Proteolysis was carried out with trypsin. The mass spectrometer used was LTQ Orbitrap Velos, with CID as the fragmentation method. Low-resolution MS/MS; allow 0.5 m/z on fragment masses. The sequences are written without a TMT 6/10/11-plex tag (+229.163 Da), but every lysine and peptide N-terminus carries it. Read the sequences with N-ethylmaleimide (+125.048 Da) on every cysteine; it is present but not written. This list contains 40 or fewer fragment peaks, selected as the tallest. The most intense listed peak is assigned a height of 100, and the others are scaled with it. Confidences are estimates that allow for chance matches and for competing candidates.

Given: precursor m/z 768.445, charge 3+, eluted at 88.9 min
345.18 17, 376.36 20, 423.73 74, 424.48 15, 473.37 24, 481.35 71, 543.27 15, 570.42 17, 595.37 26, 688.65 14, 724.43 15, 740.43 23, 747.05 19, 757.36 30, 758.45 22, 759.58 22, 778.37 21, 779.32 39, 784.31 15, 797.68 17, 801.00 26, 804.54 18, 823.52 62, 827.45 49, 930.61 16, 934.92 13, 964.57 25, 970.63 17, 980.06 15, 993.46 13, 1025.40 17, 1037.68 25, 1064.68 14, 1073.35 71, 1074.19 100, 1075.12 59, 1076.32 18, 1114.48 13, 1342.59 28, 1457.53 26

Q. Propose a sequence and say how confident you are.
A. DVCISLEIDDLKK - secure, 99%

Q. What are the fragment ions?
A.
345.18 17 b1, 376.36 20 y1, 423.73 74 y3^2, 424.48 15 none, 473.37 24 none, 481.35 71 y4^2, 543.27 15 none, 570.42 17 none, 595.37 26 y6^2, 688.65 14 none, 724.43 15 none, 740.43 23 none, 747.05 19 none, 757.36 30 a4, 758.45 22 none, 759.58 22 none, 778.37 21 none, 779.32 39 none, 784.31 15 none, 797.68 17 none, 801.00 26 none, 804.54 18 none, 823.52 62 none, 827.45 49 none, 930.61 16 y11^2, 934.92 13 none, 964.57 25 b12^2, 970.63 17 none, 980.06 15 y12^2, 993.46 13 none, 1025.40 17 none, 1037.68 25 none, 1064.68 14 none, 1073.35 71 none, 1074.19 100 none, 1075.12 59 none, 1076.32 18 none, 1114.48 13 b7, 1342.59 28 b9, 1457.53 26 b10

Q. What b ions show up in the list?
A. b1, b7, b9, b10 and b12.